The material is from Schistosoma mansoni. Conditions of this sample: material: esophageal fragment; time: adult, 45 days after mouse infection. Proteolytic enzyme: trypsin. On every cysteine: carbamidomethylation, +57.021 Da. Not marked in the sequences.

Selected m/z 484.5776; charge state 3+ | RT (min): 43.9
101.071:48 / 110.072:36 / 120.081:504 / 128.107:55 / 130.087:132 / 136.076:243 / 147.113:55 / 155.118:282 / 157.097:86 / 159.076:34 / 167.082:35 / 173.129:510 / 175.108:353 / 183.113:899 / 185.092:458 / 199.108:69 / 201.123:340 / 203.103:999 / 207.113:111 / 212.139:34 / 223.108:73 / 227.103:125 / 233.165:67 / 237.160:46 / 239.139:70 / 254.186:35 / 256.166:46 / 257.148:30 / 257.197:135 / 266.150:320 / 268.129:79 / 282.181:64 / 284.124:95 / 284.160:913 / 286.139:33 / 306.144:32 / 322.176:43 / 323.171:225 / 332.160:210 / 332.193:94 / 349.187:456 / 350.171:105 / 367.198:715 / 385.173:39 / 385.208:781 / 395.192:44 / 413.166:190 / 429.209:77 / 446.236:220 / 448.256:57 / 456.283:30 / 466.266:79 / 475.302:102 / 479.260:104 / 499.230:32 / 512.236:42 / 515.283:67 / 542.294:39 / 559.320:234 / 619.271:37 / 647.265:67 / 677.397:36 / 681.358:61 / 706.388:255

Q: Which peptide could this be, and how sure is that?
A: YAPEGEVFLNGQK (99%)

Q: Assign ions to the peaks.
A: 147.11 y1+; 332.19 y3+; 446.24 y4+; 559.32 y5+; 706.39 y6+; 332.16 b3+; 647.27 b6+; 130.09 y1-NH3+; 429.21 y4-NH3+; 542.29 y5-NH3+; 207.11 a2+; 619.27 a6+; 101.07 imm Q; 120.08 imm F; 136.08 imm Y

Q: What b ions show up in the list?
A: b3 and b6.

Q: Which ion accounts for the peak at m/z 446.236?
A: What appears at m/z 446.236 is y4+, namely the last 4 residues (NGQK), charge 1+.

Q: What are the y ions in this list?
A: y1, y3, y4, y5 and y6.

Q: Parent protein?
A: Calcium-transporting ATPase (A0A5K4EN06), residues 389 to 401 (other genes whose proteins hold it: 2).